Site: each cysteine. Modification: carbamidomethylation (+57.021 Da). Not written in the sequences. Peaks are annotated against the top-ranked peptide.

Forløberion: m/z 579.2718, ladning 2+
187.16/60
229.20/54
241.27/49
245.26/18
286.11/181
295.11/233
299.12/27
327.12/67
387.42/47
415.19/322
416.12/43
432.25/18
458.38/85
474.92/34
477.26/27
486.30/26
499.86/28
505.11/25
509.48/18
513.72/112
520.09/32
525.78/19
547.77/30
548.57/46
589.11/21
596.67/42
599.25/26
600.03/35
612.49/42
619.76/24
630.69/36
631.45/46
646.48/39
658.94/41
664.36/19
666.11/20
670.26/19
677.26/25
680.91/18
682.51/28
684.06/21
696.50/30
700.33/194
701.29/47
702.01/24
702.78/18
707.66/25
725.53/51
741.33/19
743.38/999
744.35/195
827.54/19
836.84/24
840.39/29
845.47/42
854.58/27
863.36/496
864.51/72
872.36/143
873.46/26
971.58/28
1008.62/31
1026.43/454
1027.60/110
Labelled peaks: y2 +YI (295.11), y3 +Y (458.38), y6 +PST (743.38), y7 +E (872.36), y8 +V (971.58), b2 +DA (187.16), b3 +V (286.11), b4 +E (415.19), b6 +PS (599.25), b7 +T (700.33), b8 +Y (863.36), b9 +Y (1026.43), b4 isotope (416.12), b7 isotope (701.29), y6 isotope (744.35), b8 isotope (864.51), y7 isotope (873.46), b9 isotope (1027.60)
Suggested sequence: DAVEPSTYYI
Match confidence: 99%
Next best: -
Modified residues: none | Calculated monoisotopic mass: 1156.5288 Da | Organism: Schizosaccharomyces pombe | Neutral mass: 1156.529 Da | Order not shown by the fragments: D1-A2, P5-S6

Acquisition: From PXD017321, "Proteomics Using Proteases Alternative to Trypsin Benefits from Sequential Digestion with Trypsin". Organism: Schizosaccharomyces pombe OY26. The sample: strain: oy26; material: whole cell lysate; extract: in-gel digest with AspN. Protease used: Asp-N. Note that the data were acquired on LTQ Orbitrap Elite with CID fragmentation. MS2 resolution: low (0.5 m/z tolerance).